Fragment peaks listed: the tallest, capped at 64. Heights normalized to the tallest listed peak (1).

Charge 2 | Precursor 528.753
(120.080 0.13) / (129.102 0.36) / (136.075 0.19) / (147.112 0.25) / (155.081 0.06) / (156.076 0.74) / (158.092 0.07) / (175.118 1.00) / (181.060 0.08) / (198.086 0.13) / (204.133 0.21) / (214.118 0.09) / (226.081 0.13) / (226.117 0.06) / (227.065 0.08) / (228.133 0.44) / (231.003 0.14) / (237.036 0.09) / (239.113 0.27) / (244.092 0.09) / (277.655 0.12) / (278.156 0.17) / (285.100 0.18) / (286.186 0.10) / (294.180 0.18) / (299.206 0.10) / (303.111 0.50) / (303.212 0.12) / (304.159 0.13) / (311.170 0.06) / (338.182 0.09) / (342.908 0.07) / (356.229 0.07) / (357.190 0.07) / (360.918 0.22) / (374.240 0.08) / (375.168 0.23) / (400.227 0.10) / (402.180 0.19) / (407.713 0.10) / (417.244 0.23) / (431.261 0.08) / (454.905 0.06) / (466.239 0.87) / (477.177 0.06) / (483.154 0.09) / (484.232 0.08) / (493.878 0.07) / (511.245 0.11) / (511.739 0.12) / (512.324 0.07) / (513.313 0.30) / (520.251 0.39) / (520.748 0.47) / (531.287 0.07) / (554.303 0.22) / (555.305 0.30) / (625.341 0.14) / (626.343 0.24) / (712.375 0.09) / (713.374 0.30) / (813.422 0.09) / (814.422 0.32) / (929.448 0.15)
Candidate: QDTSAHLER - confident, 99%
Calculated mass: 1055.4996 Da
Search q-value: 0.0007
Precursor neutral mass: 1055.491 Da
Order not shown by the fragments: Q1-D2
Fragment assignments: y1-NH3 at 158.092, y1 at 175.118, b2-H2O at 226.081, b2-NH3 at 227.065, b2 at 244.092, y4++ at 277.655, y2 at 304.159, y3 at 417.244, y4 at 554.303, y5 at 625.341, y6 at 712.375, y7 at 813.422

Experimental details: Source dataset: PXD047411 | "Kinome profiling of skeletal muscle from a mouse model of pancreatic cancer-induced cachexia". Species sampled: Mus musculus. Conditions of this sample: strain: C57BL/6J; material: quadriceps muscle; extract: multiplexed kinase inhibitor bead enrichment. Digestion protease: trypsin. Fragment spectra were generated by HCD and measured on Q Exactive HF.